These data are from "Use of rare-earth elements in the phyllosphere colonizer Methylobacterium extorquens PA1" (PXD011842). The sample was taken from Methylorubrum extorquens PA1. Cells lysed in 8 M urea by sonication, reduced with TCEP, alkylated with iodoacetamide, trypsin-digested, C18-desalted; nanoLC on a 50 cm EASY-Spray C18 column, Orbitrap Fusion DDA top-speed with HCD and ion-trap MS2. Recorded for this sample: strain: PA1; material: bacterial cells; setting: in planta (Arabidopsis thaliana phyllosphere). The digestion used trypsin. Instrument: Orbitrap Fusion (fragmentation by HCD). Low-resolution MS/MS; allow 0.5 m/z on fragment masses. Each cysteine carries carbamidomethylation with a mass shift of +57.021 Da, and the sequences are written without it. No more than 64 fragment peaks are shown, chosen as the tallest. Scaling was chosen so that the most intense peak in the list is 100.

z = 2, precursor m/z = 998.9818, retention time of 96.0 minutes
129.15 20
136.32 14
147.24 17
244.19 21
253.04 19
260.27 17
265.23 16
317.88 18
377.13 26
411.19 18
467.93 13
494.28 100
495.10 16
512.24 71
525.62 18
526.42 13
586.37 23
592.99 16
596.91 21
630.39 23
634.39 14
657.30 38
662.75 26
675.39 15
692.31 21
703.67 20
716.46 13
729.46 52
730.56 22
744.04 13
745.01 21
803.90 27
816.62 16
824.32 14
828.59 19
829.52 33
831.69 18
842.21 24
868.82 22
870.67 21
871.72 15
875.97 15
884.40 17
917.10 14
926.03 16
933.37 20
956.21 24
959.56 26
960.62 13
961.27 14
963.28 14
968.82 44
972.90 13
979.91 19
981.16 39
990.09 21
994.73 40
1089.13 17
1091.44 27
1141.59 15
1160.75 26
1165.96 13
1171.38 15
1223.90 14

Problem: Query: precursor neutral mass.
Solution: The expression (m/z − 1.00728) × 2 evaluates to 1995.949 Da.

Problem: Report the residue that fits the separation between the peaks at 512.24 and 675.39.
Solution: The spacing of 163.15 matches tyrosine (Y), whose residue mass is 163.06.

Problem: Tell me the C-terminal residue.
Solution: K (lysine).

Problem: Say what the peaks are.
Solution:
129.15,y1-H2O
136.32,imm(Y)
147.24,y1
244.19,y2
411.19,b3
494.28,b4-H2O
495.10,b4-H2O 13C
512.24,b4
657.30,b5-H2O
675.39,b5
729.46,y6
730.56,y6 13C
828.59,y7
959.56,y8
960.62,y8 13C
990.09,p-H2O^2
1141.59,y10-H2O or a9

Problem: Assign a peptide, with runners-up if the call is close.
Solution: [Gln->pyro-Glu]-QIWTYYEAMVPEKMPK
Confidence: confident
Alternative assignments: nothing close

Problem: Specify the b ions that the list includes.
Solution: b3, b4 and b5.